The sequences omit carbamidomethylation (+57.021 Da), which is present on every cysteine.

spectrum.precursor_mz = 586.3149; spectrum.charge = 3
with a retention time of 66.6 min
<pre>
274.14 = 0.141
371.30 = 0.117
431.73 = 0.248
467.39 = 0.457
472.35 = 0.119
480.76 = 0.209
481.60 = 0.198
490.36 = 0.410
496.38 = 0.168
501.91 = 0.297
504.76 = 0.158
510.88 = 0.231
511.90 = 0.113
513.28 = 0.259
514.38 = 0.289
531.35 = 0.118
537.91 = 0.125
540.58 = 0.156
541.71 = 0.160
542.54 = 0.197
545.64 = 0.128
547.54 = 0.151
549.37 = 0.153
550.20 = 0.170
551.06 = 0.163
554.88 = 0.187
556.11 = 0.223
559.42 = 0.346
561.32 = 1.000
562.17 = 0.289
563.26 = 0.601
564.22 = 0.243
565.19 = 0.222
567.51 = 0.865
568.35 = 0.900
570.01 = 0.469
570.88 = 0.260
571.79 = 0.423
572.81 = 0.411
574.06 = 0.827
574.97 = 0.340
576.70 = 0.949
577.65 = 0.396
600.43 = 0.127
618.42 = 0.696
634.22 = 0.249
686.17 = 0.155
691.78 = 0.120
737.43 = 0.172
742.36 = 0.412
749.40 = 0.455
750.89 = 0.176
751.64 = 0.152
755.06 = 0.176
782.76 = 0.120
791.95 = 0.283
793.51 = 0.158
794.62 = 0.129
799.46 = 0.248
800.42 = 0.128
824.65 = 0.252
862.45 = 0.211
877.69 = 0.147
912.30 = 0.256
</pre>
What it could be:
1. HVNEPTAIASLQDTVR(+6.02), 98%
PTMs: a heavy SILAC label on R16; Monoisotopic mass: 1755.9211 Da; Precursor mass error: +1.0 ppm; Organism: Saccharomyces cerevisiae; Neutral mass: 1755.923 Da; Order taken from the database: H1-T6, D13-R16
Ion assignments:
- 467.39: b9++
- 496.38: y4
- 510.88: b10++
- 540.58: y10++
- 567.51: b11++
- 737.43: y6
- 749.40: b7
- 824.65: y7
- 862.45: b8

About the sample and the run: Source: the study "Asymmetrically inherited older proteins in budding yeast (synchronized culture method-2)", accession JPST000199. Organism(s): Saccharomyces cerevisiae. Sample details: run type: fraction series; material: mother cells; time: one synchronized cell cycle from virgin G1 cells; fraction: 7. enzyme=trypsin. Source instrument: LTQ Orbitrap. Fragments were measured at unit resolution, so match them within 0.5 m/z.